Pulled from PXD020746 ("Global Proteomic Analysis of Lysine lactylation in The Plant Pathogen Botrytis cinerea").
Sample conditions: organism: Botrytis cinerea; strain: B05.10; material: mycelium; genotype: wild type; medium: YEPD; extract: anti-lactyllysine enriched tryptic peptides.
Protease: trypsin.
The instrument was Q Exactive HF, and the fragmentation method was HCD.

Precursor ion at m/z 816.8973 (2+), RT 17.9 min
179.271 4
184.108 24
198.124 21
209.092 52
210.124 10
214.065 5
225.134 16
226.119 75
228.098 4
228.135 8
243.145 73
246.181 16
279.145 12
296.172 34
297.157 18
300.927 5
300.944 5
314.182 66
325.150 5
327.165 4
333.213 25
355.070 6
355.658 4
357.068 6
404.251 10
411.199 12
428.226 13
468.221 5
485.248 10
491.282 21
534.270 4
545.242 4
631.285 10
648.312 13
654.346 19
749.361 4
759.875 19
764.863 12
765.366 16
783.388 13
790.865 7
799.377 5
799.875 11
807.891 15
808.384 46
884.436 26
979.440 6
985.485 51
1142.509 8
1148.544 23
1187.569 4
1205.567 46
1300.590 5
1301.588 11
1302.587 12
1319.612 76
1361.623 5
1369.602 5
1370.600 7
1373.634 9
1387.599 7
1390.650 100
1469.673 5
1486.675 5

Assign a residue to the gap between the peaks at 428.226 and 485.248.
It works out to 57.022, which fits glycine (G) (residue mass 57.021).

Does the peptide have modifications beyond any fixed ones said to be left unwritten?
The answer is no.

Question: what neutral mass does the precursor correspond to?
That works out to 1631.780 Da: (m/z − 1.00728) × 2.

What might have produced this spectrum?
1. NKANGYTTEYSASVK: 0.99

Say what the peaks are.
y2 +VK	246.181
y3 +S	333.213
y4 +A	404.251
y5 +S	491.282
y6 +Y	654.346
y7 +E	783.388
y8 +T	884.436
y9 +T	985.485
y10 +Y	1148.544
y11 +G	1205.567
y12 +N	1319.612
y13 +A	1390.650
y14^2 +K	759.875
b2 +NK	243.145
b3 +A	314.182
b4 +N	428.226
b5 +G	485.248
b6 +Y	648.312
b7 +T	749.361
b9 +TE	979.440
b10 +Y	1142.509
b12 +SA	1300.590
b14 +SV	1486.675
y12-NH3	1302.587
y13-NH3	1373.634
b2-H2O	225.134
b2-NH3	226.119
b3-H2O	296.172
b3-NH3	297.157
b4-NH3	411.199
b5-NH3	468.221
b6-NH3	631.285
b13-H2O	1369.602
parent-H2O^2	807.891
parent-NH3^2	808.384
b13-H2O M+1	1370.600

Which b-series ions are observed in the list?
b2, b3, b4, b5, b6, b7, b9, b10, b12 and b14.

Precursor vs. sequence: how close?
theoretical_mz=816.8968; error=+0.6 ppm.

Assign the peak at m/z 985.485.
That's y9 at m/z 985.485, in other words the last 9 residues (TTEYSASVK), charge 1+.